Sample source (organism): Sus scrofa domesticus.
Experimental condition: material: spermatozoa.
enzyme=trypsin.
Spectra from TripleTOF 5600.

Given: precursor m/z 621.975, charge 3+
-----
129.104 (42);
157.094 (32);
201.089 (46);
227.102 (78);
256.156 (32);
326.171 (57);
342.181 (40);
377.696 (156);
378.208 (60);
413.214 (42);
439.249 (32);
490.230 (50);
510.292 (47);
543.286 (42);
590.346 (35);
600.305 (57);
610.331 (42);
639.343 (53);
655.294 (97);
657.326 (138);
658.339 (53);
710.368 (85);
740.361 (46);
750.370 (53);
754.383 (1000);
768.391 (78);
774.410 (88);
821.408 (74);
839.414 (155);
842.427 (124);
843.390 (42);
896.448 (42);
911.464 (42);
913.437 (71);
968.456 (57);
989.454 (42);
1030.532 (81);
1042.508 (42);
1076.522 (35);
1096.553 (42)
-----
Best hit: EAEPEVLAEAAPGGPAAER (99%)
Modifications: none
Elemental formula: C79H126N22O30
Calculated monoisotopic mass: 1862.9010 Da
Bond coverage: 10 of 18
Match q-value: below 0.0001
Observed mass: 1862.903 Da
Stretches of unproven order: E1-A2, E3-V6, P15-R19
Marked peaks:
  543.286 y5
  600.305 y6
  657.326 y7
  754.383 y8
  377.696 y8²⁺
  413.214 y9²⁺
  896.448 y10
  1096.553 y12
  201.089 b2
  655.294 b6
  768.391 b7
  839.414 b8
  968.456 b9
  710.368 y15-H2O²⁺
  750.370 b7-H2O
  821.408 b8-H2O
  227.102 EP internal
  326.171 PEV internal
  510.292 PEVLA internal